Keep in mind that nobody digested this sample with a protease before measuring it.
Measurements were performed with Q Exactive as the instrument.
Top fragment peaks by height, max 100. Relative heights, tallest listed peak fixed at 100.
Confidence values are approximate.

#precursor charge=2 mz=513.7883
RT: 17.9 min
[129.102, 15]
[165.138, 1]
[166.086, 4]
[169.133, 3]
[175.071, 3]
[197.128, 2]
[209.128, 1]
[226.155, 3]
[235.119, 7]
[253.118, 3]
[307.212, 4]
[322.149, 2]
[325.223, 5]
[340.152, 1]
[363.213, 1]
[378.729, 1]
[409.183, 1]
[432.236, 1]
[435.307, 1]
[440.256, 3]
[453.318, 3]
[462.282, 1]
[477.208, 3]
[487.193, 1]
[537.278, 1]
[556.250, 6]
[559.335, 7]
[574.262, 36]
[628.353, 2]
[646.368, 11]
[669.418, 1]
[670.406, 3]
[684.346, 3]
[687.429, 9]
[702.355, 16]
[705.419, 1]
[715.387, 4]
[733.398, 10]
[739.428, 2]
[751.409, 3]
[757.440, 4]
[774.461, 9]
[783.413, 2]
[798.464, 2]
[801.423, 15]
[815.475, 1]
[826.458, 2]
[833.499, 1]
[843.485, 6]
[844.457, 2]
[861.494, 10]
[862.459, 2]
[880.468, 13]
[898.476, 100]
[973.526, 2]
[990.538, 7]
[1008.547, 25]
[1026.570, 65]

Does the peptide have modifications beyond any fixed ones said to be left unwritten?
Negative.

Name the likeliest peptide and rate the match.
KPVKPHSSF (prob. 0.99)

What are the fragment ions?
{"166.09": "y(1)", "169.13": "int(PV-CO)", "175.07": "int(SS)", "197.13": "int(PV)", "209.13": "b(2)-NH3", "226.16": "b(2)", "235.12": "int(PH)", "253.12": "y(2)", "307.21": "b(3)-H2O", "322.15": "int(PHS)", "325.22": "b(3)", "340.15": "y(3)", "363.21": "int(KPH)", "378.73": "b(7)-H2O^2+", "409.18": "int(PHSS)", "435.31": "b(4)-H2O", "453.32": "b(4)", "462.28": "int(VKPH)", "477.21": "y(4)", "556.25": "y(5)-H2O", "559.34": "int(PVKPH)", "574.26": "y(5)", "646.37": "int(PVKPHS)", "669.42": "b(6)-H2O", "670.41": "b(6)-NH3", "684.35": "y(6)-H2O", "687.43": "b(6)", "702.36": "y(6)", "757.44": "b(7)-NH3", "774.46": "b(7)", "783.41": "y(7)-H2O", "801.42": "y(7)", "833.50": "a(8)", "843.49": "b(8)-H2O", "861.49": "b(8)", "880.47": "y(8)-H2O", "898.48": "y(8)", "1026.57": "prec"}

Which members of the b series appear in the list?
b2, b3, b4, b6, b7 and b8.

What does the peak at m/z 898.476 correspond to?
m/z 898.476 = y(8); the last 8 residues (PVKPHSSF), charge 1+.